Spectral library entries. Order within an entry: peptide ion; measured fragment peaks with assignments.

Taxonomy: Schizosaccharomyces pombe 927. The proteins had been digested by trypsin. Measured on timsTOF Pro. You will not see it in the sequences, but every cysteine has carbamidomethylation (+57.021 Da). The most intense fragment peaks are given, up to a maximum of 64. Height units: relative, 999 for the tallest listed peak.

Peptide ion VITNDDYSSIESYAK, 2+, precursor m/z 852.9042
    290.098  79
    299.147  88
    314.206  120 (b3)
    331.123  253 (int(TND))
    345.100  69
    381.216  133 (y3)
    429.110  69
    429.195  80
    444.205  78
    446.150  401 (int(TNDD))
    468.242  220 (y4)
    476.221  71
    485.164  125
    494.190  74
    496.201  72
    497.204  72
    497.264  83
    498.217  84
    503.785  94
    520.270  81
    528.171  86
    543.157  69
    545.218  129
    559.236  78
    564.201  105
    577.189  75
    579.279  106 (y5-H2O)
    581.231  84
    592.191  146
    597.293  425 (y5)
    597.364  72
    654.188  110
    654.784  77
    658.310  86 (b6)
    667.245  227
    671.359  75
    673.252  97
    676.249  89
    696.283  110
    697.289  129
    710.374  69 (y6)
    731.422  83
    732.366  76
    738.309  232 (y13-NH3^2)
    738.837  88
    746.824  530 (y13^2)
    797.403  199 (y7)
    809.264  90
    822.371  95
    823.910  85
    835.379  101
    843.898  222 (prec-H2O^2)
    855.365  88
    884.435  999 (y8)
    1036.390  73
    1038.478  150
    1047.508  539 (y9)
    1164.538  101
    1278.549  116
    1392.586  84
    1392.632  78
    1493.626  147
    1587.724  281 (y14-H2O)
    1704.807  574 (prec)
Reliability: near certain, 99%